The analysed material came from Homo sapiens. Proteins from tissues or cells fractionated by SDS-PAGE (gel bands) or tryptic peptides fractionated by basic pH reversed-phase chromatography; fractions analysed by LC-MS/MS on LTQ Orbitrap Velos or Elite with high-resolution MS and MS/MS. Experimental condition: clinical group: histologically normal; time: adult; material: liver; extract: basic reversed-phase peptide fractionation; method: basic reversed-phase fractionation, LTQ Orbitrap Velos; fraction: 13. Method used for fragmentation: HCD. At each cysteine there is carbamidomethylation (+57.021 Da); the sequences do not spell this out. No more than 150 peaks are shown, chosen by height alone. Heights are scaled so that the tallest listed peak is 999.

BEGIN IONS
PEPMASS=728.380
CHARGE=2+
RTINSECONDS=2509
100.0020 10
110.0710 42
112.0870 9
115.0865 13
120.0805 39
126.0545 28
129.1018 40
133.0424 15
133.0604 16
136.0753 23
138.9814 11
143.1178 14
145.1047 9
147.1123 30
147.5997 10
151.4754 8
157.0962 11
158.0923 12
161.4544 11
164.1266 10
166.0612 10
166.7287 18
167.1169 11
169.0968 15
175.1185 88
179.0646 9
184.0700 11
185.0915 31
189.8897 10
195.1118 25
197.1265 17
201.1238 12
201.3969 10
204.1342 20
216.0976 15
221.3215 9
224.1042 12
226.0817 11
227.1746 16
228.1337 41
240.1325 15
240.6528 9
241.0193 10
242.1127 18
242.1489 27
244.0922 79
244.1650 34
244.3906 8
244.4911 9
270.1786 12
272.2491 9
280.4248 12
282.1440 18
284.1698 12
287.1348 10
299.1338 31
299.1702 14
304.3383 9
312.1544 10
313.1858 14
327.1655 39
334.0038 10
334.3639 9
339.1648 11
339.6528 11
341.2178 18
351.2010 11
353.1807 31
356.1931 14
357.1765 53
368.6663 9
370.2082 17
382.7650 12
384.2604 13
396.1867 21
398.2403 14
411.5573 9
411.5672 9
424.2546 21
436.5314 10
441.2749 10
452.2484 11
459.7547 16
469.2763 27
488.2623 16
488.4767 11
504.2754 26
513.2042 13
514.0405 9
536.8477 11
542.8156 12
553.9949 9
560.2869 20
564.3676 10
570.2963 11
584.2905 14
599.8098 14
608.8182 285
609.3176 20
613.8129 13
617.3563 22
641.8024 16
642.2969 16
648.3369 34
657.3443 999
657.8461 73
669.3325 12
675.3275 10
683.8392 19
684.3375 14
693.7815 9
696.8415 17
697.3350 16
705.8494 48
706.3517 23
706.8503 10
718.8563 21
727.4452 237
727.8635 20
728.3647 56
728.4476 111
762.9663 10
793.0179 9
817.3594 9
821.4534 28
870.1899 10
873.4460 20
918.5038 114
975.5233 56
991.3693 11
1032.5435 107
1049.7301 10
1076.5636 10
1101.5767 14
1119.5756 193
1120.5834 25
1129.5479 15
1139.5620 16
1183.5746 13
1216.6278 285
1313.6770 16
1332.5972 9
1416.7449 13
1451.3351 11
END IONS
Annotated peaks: 175.1185: y1+, 504.2754: y4+, 617.3563: y5+, 821.4534: y7+, 918.5038: y8+, 459.7547: y8++, 975.5233: y9+, 488.2623: y9++, 1032.5435: y10+, 1119.5756: y11+, 560.2869: y11++, 1216.6278: y12+, 608.8182: y12++, 1313.6770: y13+, 657.3443: y13++, 240.1325: b3+, 158.0923: y1-NH3+, 287.1348: y2-NH3+, 599.8098: y12-H2O++, 648.3369: y13-H2O++, 115.0865: a2+, 157.0962: PS-CO internal, 167.1169: PP-CO internal, 169.0968: AP internal, 185.0915: PS internal, 195.1118: PP internal, 201.1238: LS internal, 224.1042: PSG-H2O internal, 242.1127: PSG internal, 282.1440: PPS internal, 299.1338: PSGG internal, 339.1648: PPSG internal, 353.1807: APPS internal, 396.1867: PPSGG internal, 112.0870: R-NH3 immonium, 120.0805: F immonium, 609.3176: y12++ M+1, 657.8461: y13++ M+1, 1120.5834: y11+ M+1
Candidate: AAPPSGGPGFLSIER (prob. 99%)
Modifications: none
Cleavages seen: 10 of 14
Order taken from the database: G9-F10, S12-E14